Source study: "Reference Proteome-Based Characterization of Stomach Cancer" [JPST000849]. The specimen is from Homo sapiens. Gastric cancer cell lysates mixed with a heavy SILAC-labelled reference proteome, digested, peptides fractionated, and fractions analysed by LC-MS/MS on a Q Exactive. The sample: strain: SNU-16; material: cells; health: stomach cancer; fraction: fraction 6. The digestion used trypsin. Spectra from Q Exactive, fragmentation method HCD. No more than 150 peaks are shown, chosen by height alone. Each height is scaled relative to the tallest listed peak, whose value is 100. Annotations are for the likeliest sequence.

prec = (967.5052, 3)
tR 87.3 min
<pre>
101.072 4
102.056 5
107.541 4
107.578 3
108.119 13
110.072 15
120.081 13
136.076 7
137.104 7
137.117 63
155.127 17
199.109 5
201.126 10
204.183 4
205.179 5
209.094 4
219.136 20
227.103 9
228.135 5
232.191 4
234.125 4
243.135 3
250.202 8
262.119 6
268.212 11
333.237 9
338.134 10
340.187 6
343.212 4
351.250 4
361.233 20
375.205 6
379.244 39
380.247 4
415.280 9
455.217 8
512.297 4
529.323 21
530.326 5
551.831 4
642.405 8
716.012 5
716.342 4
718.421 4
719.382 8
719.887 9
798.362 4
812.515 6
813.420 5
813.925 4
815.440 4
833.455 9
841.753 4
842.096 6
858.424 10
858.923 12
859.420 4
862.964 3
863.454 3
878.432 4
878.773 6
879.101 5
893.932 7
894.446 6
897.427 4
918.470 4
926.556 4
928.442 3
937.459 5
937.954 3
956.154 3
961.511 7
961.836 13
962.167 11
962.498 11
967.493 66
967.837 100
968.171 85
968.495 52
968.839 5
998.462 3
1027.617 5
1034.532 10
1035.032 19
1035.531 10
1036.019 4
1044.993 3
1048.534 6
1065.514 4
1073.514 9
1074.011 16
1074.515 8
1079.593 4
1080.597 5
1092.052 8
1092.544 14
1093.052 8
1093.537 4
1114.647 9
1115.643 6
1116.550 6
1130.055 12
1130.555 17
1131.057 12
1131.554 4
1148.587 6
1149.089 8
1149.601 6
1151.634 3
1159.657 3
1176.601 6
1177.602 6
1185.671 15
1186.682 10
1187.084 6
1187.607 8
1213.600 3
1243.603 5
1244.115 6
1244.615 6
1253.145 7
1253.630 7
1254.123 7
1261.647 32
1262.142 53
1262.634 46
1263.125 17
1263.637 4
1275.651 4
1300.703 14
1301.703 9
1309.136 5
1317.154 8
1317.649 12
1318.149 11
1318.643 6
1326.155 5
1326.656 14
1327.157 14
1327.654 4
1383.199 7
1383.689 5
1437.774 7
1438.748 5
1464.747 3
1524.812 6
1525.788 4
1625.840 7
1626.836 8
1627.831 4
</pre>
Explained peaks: 155.127: y1 +K[Label:13C(6)15N(2)], 268.212: y2 +I, 415.280: y3 +F, 529.323: y4 +N, 642.405: y5 +I, 812.515: y7 +GL, 926.556: y8 +N, 1027.617: y9 +T, 1114.647: y10 +S, 1185.671: y11 +A, 1300.703: y12 +D, 1437.774: y13 +H, 719.382: y13^2, 1524.812: y14 +S, 1625.840: y15 +T, 813.420: y15^2, 862.964: y16^2 +V, 1034.532: y20^2, 1092.052: y21^2 +D, 1148.587: y22^2 +L, 1261.647: y24^2 +PE, 1326.155: y25^2 +E, 250.202: b2 +K[Label:13C(6)15N(2)]I, 379.244: b3 +E, 718.421: b6 +PEL, 833.455: b7 +D, 1048.534: b10 +GSA, 1176.601: b11 +Q, 1275.651: b12 +V, 858.424: b16^2, 893.932: b17^2 +A, 937.459: b18^2 +S, 1044.993: b20^2 +TN, 1073.514: b21^2 +G, 1130.055: b22^2 +L, 1243.603: b24^2 +IN, 1317.154: b25^2 +F, 137.117: y1-18, 512.297: y4-17, 918.470: y17-17^2, 1253.145: y24-17^2, 232.191: b2-18, 361.233: b3-18, 815.440: b7-18, 928.442: b18-18^2, 351.250: a3, 961.511: precursor-18^3, 961.836: precursor-17^3, 199.109: internal-EP-28, 201.126: internal-VT, 209.094: internal-EP-18, 227.103: internal-EP, 228.135: internal-QV, 234.125: internal-NF-28, 243.135: internal-IE, 262.119: internal-NF, 340.187: internal-IEP, 375.205: internal-INF, 455.217: internal-PELD, 101.072: Imm-Q, 102.056: Imm-E, 110.072: Imm-H, 120.081: Imm-F, 380.247: b3+i, 530.326: y4+i, 719.887: y13^2+i, 813.925: y15^2+i, 858.923: b16^2+i, 859.420: b16^2+2i, 937.954: b18^2+i, 962.167: precursor-17^3+i, 962.498: precursor-17^3+2i, 1035.032: y20^2+i, 1035.531: y20^2+2i, 1074.011: b21^2+i, 1074.515: b21^2+2i, 1092.544: y21^2+i, 1093.052: y21^2+2i, 1115.643: y10+i, 1130.555: b22^2+i, 1131.057: b22^2+2i, 1131.554: b22^2+3i, 1149.089: y22^2+i, 1177.602: b11+i, 1186.682: y11+i, 1244.115: b24^2+i, 1244.615: b24^2+2i, 1262.142: y24^2+i, 1262.634: y24^2+2i, 1263.125: y24^2+3i, 1301.703: y12+i, 1317.649: b25^2+i, 1318.149: b25^2+2i, 1318.643: b25^2+3i, 1326.656: y25^2+i, 1327.157: y25^2+2i, 1327.654: y25^2+3i, 1626.836: y15+i, 1627.831: y15+2i
Sequences that fit:
1. K[Label:13C(6)15N(2)]IEPELDGSAQVTSHDASTNGLINFIK[Label:13C(6)15N(2)] - near certain, 99%
PTMs: a heavy SILAC label on K1 and a heavy SILAC label on K27 | Error: +1.4 ppm | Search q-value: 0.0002 | Source protein: Glucose-6-phosphate isomerase (GPI, P06744) | Species: Homo sapiens | Residues whose order the peaks leave open: K1-I2, P4-E5, G8-A10